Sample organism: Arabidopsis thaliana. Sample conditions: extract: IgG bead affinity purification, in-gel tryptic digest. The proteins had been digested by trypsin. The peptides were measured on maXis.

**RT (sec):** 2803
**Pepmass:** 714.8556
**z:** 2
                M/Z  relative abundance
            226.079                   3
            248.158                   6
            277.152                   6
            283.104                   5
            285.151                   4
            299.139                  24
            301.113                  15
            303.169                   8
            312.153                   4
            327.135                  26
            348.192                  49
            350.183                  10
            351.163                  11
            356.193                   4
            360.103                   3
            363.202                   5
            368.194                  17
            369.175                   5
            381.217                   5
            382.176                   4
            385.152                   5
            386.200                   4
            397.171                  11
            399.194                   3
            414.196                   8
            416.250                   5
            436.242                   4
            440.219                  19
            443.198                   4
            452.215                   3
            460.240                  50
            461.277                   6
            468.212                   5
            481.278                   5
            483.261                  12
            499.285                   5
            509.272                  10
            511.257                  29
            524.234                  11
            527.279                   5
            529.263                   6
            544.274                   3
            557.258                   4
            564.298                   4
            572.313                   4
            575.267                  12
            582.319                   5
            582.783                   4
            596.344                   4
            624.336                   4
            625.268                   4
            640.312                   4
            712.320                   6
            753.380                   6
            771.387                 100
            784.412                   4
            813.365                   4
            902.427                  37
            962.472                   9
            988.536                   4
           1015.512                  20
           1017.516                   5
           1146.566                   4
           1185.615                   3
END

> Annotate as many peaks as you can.
- y2 +TK, 248.158
- y4 +PD, 460.240
- y5 +D, 575.267
- y7 +PV, 771.387
- y7^2+, 386.200
- y8 +M, 902.427
- y9 +L, 1015.512
- y11 +GL, 1185.615
- b3 +ENG, 301.113
- b4 +L, 414.196
- b5 +L, 527.279
- y5-18, 557.258
- y7-18, 753.380
- y8-17^2+, 443.198
- b2-18, 226.079
- b3-18, 283.104
- b4-17, 397.171
- b5-18, 509.272
- b6-18, 640.312
- a5, 499.285
- int PVD, 312.153
- int PVDPD, 524.234

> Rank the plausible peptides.
ENGLLMPVDPDTK (99%)